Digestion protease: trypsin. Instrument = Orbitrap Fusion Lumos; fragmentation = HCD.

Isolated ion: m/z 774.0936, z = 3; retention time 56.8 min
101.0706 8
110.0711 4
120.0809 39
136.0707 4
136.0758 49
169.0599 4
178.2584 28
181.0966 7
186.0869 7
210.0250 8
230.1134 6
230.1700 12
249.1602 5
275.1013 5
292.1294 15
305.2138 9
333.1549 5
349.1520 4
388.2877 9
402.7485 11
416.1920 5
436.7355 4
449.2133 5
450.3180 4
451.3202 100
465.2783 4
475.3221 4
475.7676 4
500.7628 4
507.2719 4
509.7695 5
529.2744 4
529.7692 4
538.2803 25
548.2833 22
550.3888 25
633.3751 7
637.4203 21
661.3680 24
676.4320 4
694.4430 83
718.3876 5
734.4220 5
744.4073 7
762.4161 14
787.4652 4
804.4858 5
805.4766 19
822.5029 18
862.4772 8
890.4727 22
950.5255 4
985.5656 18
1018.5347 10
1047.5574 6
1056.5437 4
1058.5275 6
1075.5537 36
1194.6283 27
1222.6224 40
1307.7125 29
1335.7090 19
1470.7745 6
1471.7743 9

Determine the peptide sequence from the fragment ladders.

For precursor m/z 774.0936 and charge 3+: neutral mass 2319.259 Da.

y series, reading in from the C-terminus, initial value water plus a proton (19.018):
y1 451.3202: +432.3024 = K(+304.21)
y2 550.3888: +99.0686 = V
y3 637.4203: +87.0315 = S
y4 694.4430: +57.0227 = G
y5 822.5029: +128.0599 = Q
y6 985.5656: +163.0627 = Y
Interval from the last y ion to the full peptide (MH+): 1334.70 = a gap (residues unknown)

For the b series, read from the N-terminus and start from a proton (1.007):
b? 449.2133: +448.2060 = a gap (residues unknown)
b? 548.2833: +99.0700 = V
b? 661.3680: +113.0847 = L/I
b? 762.4161: +101.0481 = T
b? 890.4727: +128.0566 = Q
b? 1018.5347: +128.0620 = Q
b? 1075.5537: +57.0190 = G
b? 1222.6224: +147.0687 = F
b? 1335.7090: +113.0866 = L/I

These steps get as far as [gap 448.2060]VLTQQGFLYQGSVK[+304.2071], leaving the gaps open. Each L may be isoleucine.

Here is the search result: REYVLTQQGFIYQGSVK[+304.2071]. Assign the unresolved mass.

REY accounts for the 448.2060 gap (calc. 448.207).
The whole peptide comes to 2319.255 Da, against 2319.259 measured.

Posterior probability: 99%
What each peak is: imm. Q = 101.07 | imm. F = 120.08 | imm. Y = 136.08 | int(QG) = 186.09 | int(TQ) = 230.11 | int(YQ) = 292.13 | intact tag = 305.21 | int(QGF) = 333.15 | int(YQG) = 349.15 | y5-H2O++ = 402.75 | b7-H2O++ = 436.74 | b3 = 449.21 | y1 = 451.32 | b8-H2O++ = 500.76 | b8++ = 509.77 | b9-H2O++ = 529.27 | b9-NH3++ = 529.77 | b9++ = 538.28 | b4 = 548.28 | y2 = 550.39 | a5 = 633.38 | y3 = 637.42 | b5 = 661.37 | y4-H2O = 676.43 | y4 = 694.44 | a6 = 734.42 | b6-H2O = 744.41 | b6 = 762.42 | y5-H2O = 804.49 | y5-NH3 = 805.48 | y5 = 822.50 | a7 = 862.48 | b7 = 890.47 | y6 = 985.57 | b8 = 1018.53 | a9 = 1047.56 | b9-NH3 = 1058.53 | b9 = 1075.55 | a10 = 1194.63 | b10 = 1222.62 | a11 = 1307.71 | b11 = 1335.71